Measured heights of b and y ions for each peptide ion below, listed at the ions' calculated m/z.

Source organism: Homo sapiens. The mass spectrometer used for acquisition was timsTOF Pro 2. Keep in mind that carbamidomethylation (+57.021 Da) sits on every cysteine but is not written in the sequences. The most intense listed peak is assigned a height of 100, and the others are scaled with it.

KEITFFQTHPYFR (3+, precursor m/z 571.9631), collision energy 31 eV
291.655	92	y4(2+)
360.185	46	y5(2+)
474.738	63	y7(2+)
498.263	39	b8(2+)
582.303	41	y4
619.345	21	b5
621.806	46	y9(2+)
672.330	73	y10(2+)
719.362	27	y5
728.872	80	y11(2+)
766.413	30	b6
793.394	51	y12(2+)
820.410	100	y6
894.472	28	b7
948.469	18	y7
995.520	32	b8
1095.537	15	y8
1242.605	29	y9
1343.653	24	y10

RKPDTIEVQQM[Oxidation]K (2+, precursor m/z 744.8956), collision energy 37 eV
497.283	100	b4
598.331	71	b5
649.334	64	y5
711.415	12	b6
840.457	44	b7
891.460	36	y7
992.508	31	y8
1067.584	15	b9

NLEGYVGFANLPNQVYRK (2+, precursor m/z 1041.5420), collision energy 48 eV
228.134	68	b2
303.214	100	y2
577.262	8	b5
733.352	43	b7
904.500	78	y7
1017.584	32	y8
1131.627	63	y9
1178.584	36	b11
1202.664	78	y10
1389.680	65	b13
1406.754	61	y12
1505.822	37	y13

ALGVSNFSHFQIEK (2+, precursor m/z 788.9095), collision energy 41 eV
242.150	47	b3
276.155	27	y2
341.218	39	b4
389.239	31	y3
428.250	22	b5
517.298	42	y4
542.293	14	b6
664.366	52	y5
689.362	25	b7
776.394	18	b8
801.425	36	y6
888.457	66	y7
913.453	20	b9
1035.526	32	y8
1060.521	10	b10
1149.569	39	y9
1188.580	17	b11
1236.601	100	y10
1301.664	15	b12
1335.669	5	y11
1392.691	20	y12
1430.706	24	b13

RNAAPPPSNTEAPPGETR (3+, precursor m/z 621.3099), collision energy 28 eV
276.167	38	y2
413.226	52	b4
510.278	70	b5
559.283	38	y5
603.797	69	b12(2+)
656.336	100	y6
700.849	64	b14(2+)
727.373	36	y7
791.416	11	b8
856.416	29	y8
905.459	25	b9
1006.506	33	b10
1206.586	37	b12
1255.591	25	y12
1352.644	37	y13

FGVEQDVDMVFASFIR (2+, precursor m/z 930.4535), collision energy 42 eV
304.166	39	b3
433.208	35	b4
435.271	40	y3
522.303	38	y4
561.267	28	b5
593.341	37	y5
676.294	29	b6
740.409	100	y6
775.362	38	b7
839.477	28	y7
890.389	44	b8
970.518	39	y8
1085.545	28	y9
1120.498	30	b10
1184.613	35	y10
1267.566	25	b11
1299.640	31	y11
1338.604	25	b12
1427.699	16	y12
1556.741	17	y13

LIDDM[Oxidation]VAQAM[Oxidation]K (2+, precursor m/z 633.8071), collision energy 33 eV
493.244	74	y4
564.281	88	y5
663.349	66	y6
774.370	64	b7
925.412	100	y8
1040.439	73	y9
1153.523	40	y10

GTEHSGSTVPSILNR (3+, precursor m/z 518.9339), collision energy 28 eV
350.211	76	y6(2+)
402.246	48	y3
512.210	72	b5
515.330	42	y4
569.231	54	b6
602.362	6	y5
656.263	55	b7
699.415	76	y6
757.311	100	b8
798.483	37	y7
856.380	69	b9
1040.464	31	b11

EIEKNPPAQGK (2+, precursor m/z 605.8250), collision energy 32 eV
597.336	100	y6
711.367	35	b6
711.378	30	y7
839.473	25	y8
968.516	30	y9

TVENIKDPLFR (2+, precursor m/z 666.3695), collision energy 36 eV
330.166	50	b3
444.209	33	b4
532.324	100	y4
557.293	46	b5
647.351	54	y5
775.446	49	y6
800.415	100	b7
888.530	50	y7
1002.573	37	y8
1131.616	61	y9

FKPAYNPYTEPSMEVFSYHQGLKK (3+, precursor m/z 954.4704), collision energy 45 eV
607.324	69	b5
960.526	60	y8
1071.022	100	y18(2+)
1107.595	56	y9
1293.620	48	y22(2+)

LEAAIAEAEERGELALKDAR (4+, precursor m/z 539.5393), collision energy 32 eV
246.156	59	y2
314.171	63	b3
385.208	65	b4
393.745	59	y7(2+)
564.828	65	y10(2+)
602.362	27	y5
629.349	58	y11(2+)
673.399	40	y6
693.870	70	y12(2+)
729.389	66	y13(2+)
793.910	68	y14(2+)
829.429	100	y15(2+)
885.971	39	y16(2+)
957.008	49	y18(2+)

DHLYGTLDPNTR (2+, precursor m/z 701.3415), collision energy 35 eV
253.093	35	b2
366.177	100	b3
487.262	60	y4
529.241	42	b4
586.262	35	b5
602.289	54	y5
715.373	46	y6
816.421	34	y7
873.442	38	y8
915.421	35	b8
1036.506	24	y9
1149.590	25	y10